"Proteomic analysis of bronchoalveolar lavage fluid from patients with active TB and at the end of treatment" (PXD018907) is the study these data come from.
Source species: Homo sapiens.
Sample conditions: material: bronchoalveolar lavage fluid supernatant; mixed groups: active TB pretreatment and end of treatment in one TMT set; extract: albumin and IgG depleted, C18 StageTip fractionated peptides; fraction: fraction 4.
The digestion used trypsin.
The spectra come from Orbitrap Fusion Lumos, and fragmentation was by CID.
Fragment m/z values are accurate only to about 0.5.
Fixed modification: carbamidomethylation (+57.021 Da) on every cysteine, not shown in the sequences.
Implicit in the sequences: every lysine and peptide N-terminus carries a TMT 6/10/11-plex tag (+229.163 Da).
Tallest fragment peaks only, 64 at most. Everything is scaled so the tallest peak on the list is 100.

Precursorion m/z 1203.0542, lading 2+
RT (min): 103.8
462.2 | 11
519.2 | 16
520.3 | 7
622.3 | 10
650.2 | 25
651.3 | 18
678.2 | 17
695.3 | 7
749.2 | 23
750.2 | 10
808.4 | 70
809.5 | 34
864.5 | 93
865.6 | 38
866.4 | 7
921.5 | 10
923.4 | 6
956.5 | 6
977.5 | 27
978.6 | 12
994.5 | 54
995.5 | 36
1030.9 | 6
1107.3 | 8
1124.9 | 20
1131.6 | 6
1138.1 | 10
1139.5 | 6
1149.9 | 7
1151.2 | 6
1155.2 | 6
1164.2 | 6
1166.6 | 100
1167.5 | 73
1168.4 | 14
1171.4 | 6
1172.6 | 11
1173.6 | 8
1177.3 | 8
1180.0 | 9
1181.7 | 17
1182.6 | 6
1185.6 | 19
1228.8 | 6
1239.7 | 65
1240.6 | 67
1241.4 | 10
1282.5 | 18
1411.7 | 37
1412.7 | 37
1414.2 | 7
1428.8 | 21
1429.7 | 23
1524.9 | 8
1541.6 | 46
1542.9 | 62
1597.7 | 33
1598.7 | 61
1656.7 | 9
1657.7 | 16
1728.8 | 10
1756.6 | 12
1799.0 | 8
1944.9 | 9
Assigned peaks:
- 462.2: b2
- 519.2: b3
- 520.3: b3+i
- 622.3: a4
- 650.2: b4
- 678.2: y7-17
- 695.3: y7
- 749.2: b5
- 750.2: b5+i
- 808.4: y8
- 809.5: y8+i
- 864.5: b6
- 865.6: b6+i
- 923.4: y9
- 977.5: b7
- 978.6: b7+i
- 994.5: y10
- 995.5: y10+i
- 1166.6: y12
- 1167.5: y12+i
- 1239.7: b9
- 1411.7: b11
- 1412.7: b11+i
- 1428.8: y14
- 1429.7: y14+i
- 1541.6: y15
- 1597.7: b13
- 1656.7: y16
Assignment: TMGMVDIFN[Deamidated]GDADLSGMTGSR (0.99)
Modifications: deamidation on N9 | Precursor mass error: +1.1 ppm | Intensity explained: 65% | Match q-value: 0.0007 | Species: Homo sapiens